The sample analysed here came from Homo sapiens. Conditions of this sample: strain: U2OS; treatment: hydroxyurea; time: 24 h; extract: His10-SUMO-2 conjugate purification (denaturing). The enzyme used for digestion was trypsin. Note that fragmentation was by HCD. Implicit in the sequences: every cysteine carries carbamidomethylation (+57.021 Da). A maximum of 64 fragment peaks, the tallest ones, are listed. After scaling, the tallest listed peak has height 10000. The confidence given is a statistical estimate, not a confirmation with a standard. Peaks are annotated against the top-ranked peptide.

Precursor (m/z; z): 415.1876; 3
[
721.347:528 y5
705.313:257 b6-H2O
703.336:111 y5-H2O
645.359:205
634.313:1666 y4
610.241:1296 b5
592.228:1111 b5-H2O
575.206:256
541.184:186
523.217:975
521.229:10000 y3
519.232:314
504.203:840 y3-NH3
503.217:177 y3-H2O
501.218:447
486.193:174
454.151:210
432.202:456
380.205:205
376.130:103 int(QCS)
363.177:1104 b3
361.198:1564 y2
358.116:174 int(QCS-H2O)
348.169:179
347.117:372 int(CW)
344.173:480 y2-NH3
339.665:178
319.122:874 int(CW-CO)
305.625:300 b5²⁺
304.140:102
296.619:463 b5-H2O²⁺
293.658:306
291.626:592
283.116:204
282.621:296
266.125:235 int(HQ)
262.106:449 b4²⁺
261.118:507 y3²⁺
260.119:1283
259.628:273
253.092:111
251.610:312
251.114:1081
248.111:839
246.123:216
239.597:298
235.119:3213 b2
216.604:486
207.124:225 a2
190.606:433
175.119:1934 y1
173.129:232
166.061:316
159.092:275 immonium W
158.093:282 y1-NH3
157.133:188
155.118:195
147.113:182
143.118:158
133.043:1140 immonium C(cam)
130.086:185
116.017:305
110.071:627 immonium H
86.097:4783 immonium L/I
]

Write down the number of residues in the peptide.
9 amino acid residues.

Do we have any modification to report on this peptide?
The answer is no.

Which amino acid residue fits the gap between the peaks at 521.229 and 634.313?
The separation is 113.084, consistent with leucine or isoleucine (L/I) at residue mass 113.084.

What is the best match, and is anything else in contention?
PHQCSICWR
How sure: 0.99

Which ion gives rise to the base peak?
That's y3 at m/z 521.229, in other words the last 3 residues (CWR), charge 1+.

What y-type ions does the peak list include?
y1, y2, y3, y4 and y5.

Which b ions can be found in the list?
b2, b3, b4 and b5.